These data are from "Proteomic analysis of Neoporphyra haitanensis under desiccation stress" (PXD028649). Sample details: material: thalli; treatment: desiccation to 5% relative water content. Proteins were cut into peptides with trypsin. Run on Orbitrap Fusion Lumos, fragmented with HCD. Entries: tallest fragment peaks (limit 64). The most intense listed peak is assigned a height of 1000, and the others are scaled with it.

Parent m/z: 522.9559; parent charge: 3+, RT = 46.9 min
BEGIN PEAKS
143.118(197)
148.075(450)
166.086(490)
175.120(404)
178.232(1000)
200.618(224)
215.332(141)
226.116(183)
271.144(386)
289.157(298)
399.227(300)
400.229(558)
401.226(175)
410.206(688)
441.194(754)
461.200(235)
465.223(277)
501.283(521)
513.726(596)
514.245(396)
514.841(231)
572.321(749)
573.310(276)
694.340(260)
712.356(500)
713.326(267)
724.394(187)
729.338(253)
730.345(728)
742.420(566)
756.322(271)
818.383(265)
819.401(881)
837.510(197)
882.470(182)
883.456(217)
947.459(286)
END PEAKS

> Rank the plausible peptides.
IGLDPESLGLATPQR
Estimated confidence: near certain
Competing matches: none found

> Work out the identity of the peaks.
143.118: a(2)+; 175.120: y(1)+; 200.618: y(3)++; 399.227: b(4)+; 400.229: y(3)+; 501.283: y(4)+; 572.321: y(5)+; 694.340: b(7)-H2O+; 712.356: b(7)+; 742.420: y(7)+; 837.510: y(8)-H2O+; 882.470: b(9)+

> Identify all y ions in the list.
y1, y3, y4, y5 and y7.

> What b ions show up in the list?
b4, b7 and b9.